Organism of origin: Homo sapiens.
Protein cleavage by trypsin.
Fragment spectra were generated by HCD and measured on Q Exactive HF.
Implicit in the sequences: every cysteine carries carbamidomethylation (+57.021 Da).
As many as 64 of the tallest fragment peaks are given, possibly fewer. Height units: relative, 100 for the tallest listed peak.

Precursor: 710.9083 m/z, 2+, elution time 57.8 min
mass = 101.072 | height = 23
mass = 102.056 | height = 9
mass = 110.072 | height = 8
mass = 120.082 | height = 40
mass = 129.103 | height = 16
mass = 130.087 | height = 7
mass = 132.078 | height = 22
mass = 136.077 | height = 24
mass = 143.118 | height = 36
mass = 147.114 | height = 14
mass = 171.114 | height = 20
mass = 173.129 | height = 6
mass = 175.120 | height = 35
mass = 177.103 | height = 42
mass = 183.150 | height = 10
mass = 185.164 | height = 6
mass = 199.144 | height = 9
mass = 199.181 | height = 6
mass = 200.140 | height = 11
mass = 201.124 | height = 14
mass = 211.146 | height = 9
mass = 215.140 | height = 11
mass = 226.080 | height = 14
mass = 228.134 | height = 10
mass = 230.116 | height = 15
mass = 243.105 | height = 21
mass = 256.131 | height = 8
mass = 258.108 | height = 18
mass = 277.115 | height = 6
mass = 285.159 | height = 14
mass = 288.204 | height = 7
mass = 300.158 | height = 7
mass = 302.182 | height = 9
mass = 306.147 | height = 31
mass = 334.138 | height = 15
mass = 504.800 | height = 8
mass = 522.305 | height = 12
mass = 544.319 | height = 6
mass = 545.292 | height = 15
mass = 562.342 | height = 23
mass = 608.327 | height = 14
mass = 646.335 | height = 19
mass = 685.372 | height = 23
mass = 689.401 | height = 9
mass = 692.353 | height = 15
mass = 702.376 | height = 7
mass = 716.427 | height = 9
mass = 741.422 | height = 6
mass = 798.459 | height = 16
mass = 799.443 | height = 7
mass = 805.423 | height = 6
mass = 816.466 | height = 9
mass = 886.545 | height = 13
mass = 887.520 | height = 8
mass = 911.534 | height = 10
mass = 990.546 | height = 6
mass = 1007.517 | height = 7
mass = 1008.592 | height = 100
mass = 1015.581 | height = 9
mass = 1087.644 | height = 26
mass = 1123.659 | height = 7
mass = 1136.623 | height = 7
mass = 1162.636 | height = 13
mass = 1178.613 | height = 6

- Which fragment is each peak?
  175.120 [y1], 522.305 [y4], 685.372 [y5], 798.459 [y6], 911.534 [y7], 1008.592 [y8], 504.800 [y8++], 171.114 [b2], 285.159 [b3], 143.118 [a2], 101.072 [imm Q], 120.082 [imm F], 136.077 [imm Y]

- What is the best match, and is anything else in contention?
  GINQPIIYSIFR, 99%

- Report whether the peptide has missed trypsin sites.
  Count: 0.